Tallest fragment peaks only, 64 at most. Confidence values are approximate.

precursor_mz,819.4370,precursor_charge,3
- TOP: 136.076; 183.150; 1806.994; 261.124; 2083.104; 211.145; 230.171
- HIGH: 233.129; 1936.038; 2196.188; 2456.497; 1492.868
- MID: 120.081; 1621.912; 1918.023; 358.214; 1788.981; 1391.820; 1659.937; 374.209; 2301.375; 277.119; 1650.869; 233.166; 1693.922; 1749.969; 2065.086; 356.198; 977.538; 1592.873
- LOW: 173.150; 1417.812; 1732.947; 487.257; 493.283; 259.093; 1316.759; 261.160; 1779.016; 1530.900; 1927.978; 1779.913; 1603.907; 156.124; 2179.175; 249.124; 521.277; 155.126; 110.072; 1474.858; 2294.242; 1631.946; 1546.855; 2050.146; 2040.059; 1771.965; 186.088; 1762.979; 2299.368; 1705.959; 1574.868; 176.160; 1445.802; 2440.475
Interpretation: YPLFEGQETGK(+229.16)K(+229.16)ETIEE [99%]
PTMs: a TMT 6/10/11-plex tag on K11 and a TMT 6/10/11-plex tag on K12 | Chemical formula: C105[13C]8H176N22[15N]2O36 | Calculated monoisotopic mass: 2455.2888 Da | Mass error: +0.1 ppm | Share of listed intensity explained: 81% | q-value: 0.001 | Precursor neutral mass: 2455.289 Da | Order not shown by the fragments: Y1-P2, G10-K11, K12-E17
Ions assigned: 120.081: imm. F, 136.076: imm. Y, 183.150: PL-CO internal, 186.088: GQ internal, 211.145: PL internal, 230.171: intact tag, 233.129: a2, 233.166: LF-CO internal, 249.124: FE-CO internal, 259.093: y2-H2O, 261.124: b2, 261.160: LF internal, 277.119: FE internal, 356.198: b3-H2O, 358.214: PLF internal, 374.209: b3, 487.257: PLFE internal, 493.283: a4, 521.277: b4, 977.538: y6, 1391.820: y8, 1474.858: y9-H2O, 1492.868: y9, 1603.907: y10-H2O, 1621.912: y10, 1732.947: y11-NH3, 1749.969: y11, 1788.981: y12-H2O, 1806.994: y12, 1918.023: y13-H2O, 1936.038: y13, 2065.086: y14-H2O, 2083.104: y14, 2179.175: y15-NH3, 2196.188: y15

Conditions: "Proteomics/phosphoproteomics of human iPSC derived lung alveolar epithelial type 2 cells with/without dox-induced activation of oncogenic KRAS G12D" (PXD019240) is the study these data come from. Sampled organism(s): Homo sapiens. Proteolysis: trypsin. The instrument in this experiment was Q Exactive HF-X. Multiply charged fragments may be listed at their singly charged m/z, since the data were charge-deconvoluted.